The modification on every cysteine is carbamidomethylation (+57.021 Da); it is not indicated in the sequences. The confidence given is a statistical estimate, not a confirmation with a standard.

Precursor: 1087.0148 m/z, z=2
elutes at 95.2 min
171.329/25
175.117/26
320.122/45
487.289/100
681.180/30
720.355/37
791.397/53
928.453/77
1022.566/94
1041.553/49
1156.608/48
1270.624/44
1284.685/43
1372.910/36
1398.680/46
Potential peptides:
#1 DGFVQDIQNDIHASSSLNGR - 0.90
Formula: C90H141N29O34
Monoisotopic mass: 2172.0196 Da
Cleavages seen: 8 of 19
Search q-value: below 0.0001
Protein: Acyl-CoA-binding domain-containing protein 5 (ACBD5, Q5T8D3)
Location: 242-261
Protein's organism: Homo sapiens
Residues the ladder does not order: D1-F3, V4-I7, N9-D10, S14-G19
Interpreted peaks:
| m/z | ion |
|---|---|
| 175.12 | y1 |
| 320.12 | b3 |
| 720.36 | y7 |
| 791.40 | y8 |
| 928.45 | y9 |
| 1041.55 | y10 |
| 1270.62 | y12 |
| 1398.68 | y13 |

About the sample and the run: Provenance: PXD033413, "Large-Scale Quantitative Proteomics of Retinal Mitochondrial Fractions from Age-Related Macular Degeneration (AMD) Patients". The sample derives from Homo sapiens. Conditions of this sample: material: retinal pigment epithelium, organelle-enriched fraction; clinical group: no AMD (Minnesota Grading System stage 1). Proteins were proteolysed with trypsin. Acquisition instrument: Orbitrap Fusion Lumos.